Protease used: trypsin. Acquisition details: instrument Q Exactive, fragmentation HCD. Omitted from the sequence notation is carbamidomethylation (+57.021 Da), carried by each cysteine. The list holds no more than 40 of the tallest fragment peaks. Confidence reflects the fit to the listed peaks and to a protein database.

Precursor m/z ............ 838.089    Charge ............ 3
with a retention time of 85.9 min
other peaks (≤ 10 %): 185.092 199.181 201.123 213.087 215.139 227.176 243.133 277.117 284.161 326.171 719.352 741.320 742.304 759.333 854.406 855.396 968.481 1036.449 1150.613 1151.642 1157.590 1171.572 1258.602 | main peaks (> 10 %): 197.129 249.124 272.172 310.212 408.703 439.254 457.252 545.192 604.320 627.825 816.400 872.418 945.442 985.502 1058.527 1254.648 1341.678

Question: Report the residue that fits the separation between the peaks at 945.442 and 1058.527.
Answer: A difference of 113.085 is observed; it matches leucine or isoleucine (L/I), residue mass 113.084.

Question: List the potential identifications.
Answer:
1) EFGNDPVLIWSPVIEPDFGQPR, probability 99%

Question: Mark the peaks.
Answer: {"185.092": "int SP", "197.129": "int PV", "199.181": "int LI-CO", "213.087": "int DP", "215.139": "int IE-CO", "227.176": "int LI", "243.133": "int IE", "249.124": "a2+", "272.172": "y2+", "277.117": "b2+", "284.161": "int SPV", "310.212": "int PVL", "408.703": "y7++", "439.254": "int PVIE", "457.252": "y4+", "545.192": "b5-H2O+", "604.320": "y5+", "627.825": "y11++", "719.352": "y6+", "741.320": "b7-H2O+", "742.304": "b7-NH3+", "759.333": "b7+", "816.400": "y7+", "854.406": "b8-H2O+", "855.396": "b8-NH3+", "872.418": "b8+", "945.442": "y8+", "968.481": "b9-NH3+", "985.502": "b9+", "1058.527": "y9+", "1157.590": "y10+", "1171.572": "b10+", "1254.648": "y11+", "1258.602": "b11+", "1341.678": "y12+"}

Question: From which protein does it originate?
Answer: Carboxylic ester hydrolase (PSYICH_LOCUS3171, A0A9P0CPX3), residues 290 to 311.

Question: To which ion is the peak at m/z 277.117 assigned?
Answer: mz=277.117; ion=b2+; description=the first 2 residues (EF), charge 1+

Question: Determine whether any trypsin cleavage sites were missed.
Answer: The peptide contains none.